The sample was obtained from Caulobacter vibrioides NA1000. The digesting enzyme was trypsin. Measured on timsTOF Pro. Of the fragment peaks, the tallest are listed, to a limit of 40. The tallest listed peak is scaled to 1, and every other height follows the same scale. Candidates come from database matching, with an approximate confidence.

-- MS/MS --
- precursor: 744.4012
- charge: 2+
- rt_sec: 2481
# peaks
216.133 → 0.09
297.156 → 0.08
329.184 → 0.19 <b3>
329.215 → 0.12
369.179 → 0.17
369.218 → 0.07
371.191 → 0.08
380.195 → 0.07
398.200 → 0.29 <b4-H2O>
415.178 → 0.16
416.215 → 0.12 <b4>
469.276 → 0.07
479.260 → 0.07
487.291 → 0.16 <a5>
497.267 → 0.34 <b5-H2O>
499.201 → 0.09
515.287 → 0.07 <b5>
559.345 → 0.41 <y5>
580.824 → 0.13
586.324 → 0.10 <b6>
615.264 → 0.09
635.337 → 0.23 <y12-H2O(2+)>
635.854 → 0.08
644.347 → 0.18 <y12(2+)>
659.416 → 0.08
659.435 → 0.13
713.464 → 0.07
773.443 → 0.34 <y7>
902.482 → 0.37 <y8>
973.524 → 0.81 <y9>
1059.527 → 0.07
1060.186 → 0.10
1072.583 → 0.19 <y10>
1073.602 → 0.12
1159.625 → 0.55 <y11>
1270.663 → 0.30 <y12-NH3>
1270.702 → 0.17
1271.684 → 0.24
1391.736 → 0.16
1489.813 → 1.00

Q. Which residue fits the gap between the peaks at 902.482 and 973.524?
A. It works out to 71.042, which fits alanine (A) (residue mass 71.037).

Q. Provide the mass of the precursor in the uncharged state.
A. By the relation M = (m/z − 1.00728) × 2, M is 1486.788 Da.

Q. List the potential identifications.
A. TVQSVAEDVAEIVK
Match confidence: firm, 99%
Alternatives: none found

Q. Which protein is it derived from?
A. Uridylate kinase (pyrH, Q9A705), residues 34 to 47.